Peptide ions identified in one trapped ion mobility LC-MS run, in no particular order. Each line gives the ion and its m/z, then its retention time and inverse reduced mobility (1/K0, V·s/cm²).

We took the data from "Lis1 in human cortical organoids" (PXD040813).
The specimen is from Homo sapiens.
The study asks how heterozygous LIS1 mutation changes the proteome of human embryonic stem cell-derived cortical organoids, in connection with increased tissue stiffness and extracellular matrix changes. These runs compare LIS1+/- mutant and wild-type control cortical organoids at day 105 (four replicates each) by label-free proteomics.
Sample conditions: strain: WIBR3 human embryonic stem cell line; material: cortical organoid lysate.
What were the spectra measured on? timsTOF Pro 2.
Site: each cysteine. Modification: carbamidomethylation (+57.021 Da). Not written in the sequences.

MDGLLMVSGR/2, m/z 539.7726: 48.1 min, 1/K0 0.810
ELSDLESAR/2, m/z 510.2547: 23.5 min, 1/K0 0.806
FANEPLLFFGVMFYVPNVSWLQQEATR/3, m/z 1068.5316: 78.5 min, 1/K0 1.037
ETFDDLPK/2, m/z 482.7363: 32.8 min, 1/K0 0.813
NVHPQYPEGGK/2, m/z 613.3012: 8.4 min, 1/K0 0.898
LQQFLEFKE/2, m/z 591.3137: 52.6 min, 1/K0 0.868
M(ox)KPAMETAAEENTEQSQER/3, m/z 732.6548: 11.6 min, 1/K0 0.854
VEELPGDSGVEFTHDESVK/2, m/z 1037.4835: 42.8 min, 1/K0 1.159
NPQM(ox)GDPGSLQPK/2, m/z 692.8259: 15.9 min, 1/K0 0.923
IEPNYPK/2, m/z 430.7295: 14.4 min, 1/K0 0.796
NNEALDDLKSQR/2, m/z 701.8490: 18.9 min, 1/K0 0.950
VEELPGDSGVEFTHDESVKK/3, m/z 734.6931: 35.4 min, 1/K0 0.903
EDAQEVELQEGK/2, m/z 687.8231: 21.0 min, 1/K0 0.915
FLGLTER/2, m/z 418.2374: 38.5 min, 1/K0 0.770
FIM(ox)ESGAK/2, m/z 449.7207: 9.6 min, 1/K0 0.774
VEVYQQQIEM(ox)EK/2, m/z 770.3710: 28.3 min, 1/K0 0.989
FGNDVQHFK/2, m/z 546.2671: 16.2 min, 1/K0 0.865
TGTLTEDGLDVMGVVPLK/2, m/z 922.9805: 73.7 min, 1/K0 1.069
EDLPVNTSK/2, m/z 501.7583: 18.2 min, 1/K0 0.809
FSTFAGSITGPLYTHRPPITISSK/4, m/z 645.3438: 71.5 min, 1/K0 0.872
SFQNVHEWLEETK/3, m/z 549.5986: 47.4 min, 1/K0 0.788
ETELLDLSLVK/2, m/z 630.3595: 66.0 min, 1/K0 0.923
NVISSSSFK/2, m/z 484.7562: 22.2 min, 1/K0 0.787
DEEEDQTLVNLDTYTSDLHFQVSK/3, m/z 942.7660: 73.2 min, 1/K0 0.975
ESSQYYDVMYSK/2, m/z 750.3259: 37.9 min, 1/K0 0.965
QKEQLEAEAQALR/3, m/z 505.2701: 26.3 min, 1/K0 0.797
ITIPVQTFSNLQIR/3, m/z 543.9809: 68.5 min, 1/K0 0.842
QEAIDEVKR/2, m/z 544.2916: 9.8 min, 1/K0 0.847
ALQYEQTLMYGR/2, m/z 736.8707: 46.9 min, 1/K0 0.972
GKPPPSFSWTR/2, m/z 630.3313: 27.5 min, 1/K0 0.904
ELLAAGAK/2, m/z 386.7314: 35.4 min, 1/K0 0.751
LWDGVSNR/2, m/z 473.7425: 24.9 min, 1/K0 0.796
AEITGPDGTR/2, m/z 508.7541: 11.9 min, 1/K0 0.798
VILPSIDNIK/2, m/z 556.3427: 54.6 min, 1/K0 0.854
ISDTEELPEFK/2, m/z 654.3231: 44.8 min, 1/K0 0.893
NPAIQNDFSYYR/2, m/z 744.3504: 43.2 min, 1/K0 0.979
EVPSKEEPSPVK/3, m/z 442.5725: 11.2 min, 1/K0 0.742
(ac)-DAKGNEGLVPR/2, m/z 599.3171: 49.6 min, 1/K0 0.862
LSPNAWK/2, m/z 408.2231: 19.7 min, 1/K0 0.701
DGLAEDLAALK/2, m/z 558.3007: 58.0 min, 1/K0 0.862
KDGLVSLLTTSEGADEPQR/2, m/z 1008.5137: 52.6 min, 1/K0 1.107
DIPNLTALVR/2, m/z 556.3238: 65.4 min, 1/K0 0.855
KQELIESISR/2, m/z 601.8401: 23.7 min, 1/K0 0.849
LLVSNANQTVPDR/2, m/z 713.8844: 31.3 min, 1/K0 0.945